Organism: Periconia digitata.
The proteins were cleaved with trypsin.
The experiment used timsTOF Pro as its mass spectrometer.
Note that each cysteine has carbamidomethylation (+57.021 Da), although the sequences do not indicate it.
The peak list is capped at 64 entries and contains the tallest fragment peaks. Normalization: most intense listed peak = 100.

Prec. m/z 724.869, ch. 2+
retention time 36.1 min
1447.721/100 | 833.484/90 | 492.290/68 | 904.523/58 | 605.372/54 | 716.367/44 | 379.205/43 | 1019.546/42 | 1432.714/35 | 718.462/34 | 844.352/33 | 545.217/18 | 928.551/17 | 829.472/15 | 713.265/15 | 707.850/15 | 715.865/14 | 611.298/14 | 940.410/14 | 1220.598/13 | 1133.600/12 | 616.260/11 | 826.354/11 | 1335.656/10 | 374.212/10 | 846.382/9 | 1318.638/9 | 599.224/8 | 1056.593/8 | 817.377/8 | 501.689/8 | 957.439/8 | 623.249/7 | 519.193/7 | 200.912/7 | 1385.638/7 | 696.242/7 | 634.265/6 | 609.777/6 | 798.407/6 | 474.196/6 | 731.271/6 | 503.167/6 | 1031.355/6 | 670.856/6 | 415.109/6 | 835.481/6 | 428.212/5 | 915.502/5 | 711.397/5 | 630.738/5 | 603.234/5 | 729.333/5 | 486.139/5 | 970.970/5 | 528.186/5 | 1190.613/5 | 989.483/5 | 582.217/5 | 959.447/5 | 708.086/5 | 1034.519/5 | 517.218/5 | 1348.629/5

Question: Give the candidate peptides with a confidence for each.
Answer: LDSNDADLIIFGR
Estimated confidence: 99%
Next best: nothing close

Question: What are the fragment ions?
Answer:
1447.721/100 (unknown) | 833.484/90 (y_7) | 492.290/68 (y_4) | 904.523/58 (y_8) | 605.372/54 (y_5) | 716.367/44 (p-NH3^2) | 379.205/43 (y_3) | 1019.546/42 (y_9) | 1432.714/35 (unknown) | 718.462/34 (y_6) | 844.352/33 (b_8) | 545.217/18 (b_5) | 928.551/17 (unknown) | 829.472/15 (unknown) | 713.265/15 (b_7-H2O) | 707.850/15 (unknown) | 715.865/14 (p-H2O^2) | 611.298/14 (unknown) | 940.410/14 (b_9-NH3) | 1220.598/13 (y_11) | 1133.600/12 (y_10) | 616.260/11 (b_6) | 826.354/11 (b_8-H2O) | 1335.656/10 (y_12) | 374.212/10 (unknown) | 846.382/9 (unknown) | 1318.638/9 (y_12-NH3) | 599.224/8 (b_6-NH3) | 1056.593/8 (unknown) | 817.377/8 (unknown) | 501.689/8 (unknown) | 957.439/8 (b_9) | 623.249/7 (unknown) | 519.193/7 (unknown) | 200.912/7 (unknown) | 1385.638/7 (unknown) | 696.242/7 (unknown) | 634.265/6 (unknown) | 609.777/6 (unknown) | 798.407/6 (unknown) | 474.196/6 (unknown) | 731.271/6 (b_7) | 503.167/6 (unknown) | 1031.355/6 (unknown) | 670.856/6 (unknown) | 415.109/6 (unknown) | 835.481/6 (unknown) | 428.212/5 (unknown) | 915.502/5 (unknown) | 711.397/5 (unknown) | 630.738/5 (unknown) | 603.234/5 (unknown) | 729.333/5 (unknown) | 486.139/5 (unknown) | 970.970/5 (unknown) | 528.186/5 (b_5-NH3) | 1190.613/5 (unknown) | 989.483/5 (unknown) | 582.217/5 (unknown) | 959.447/5 (unknown) | 708.086/5 (unknown) | 1034.519/5 (unknown) | 517.218/5 (unknown) | 1348.629/5 (unknown)

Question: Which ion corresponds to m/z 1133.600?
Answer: m/z 1133.600 corresponds to y_10, i.e. the last 10 residues (NDADLIIFGR), charge 1+.

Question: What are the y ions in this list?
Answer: y3, y4, y5, y6, y7, y8, y9, y10, y11 and y12.

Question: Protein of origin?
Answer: NADH:flavin oxidoreductase/NADH oxidase N-terminal domain-containing protein (PDIGIT_LOCUS4473, A0A9W4XGV1), residues 371 to 383.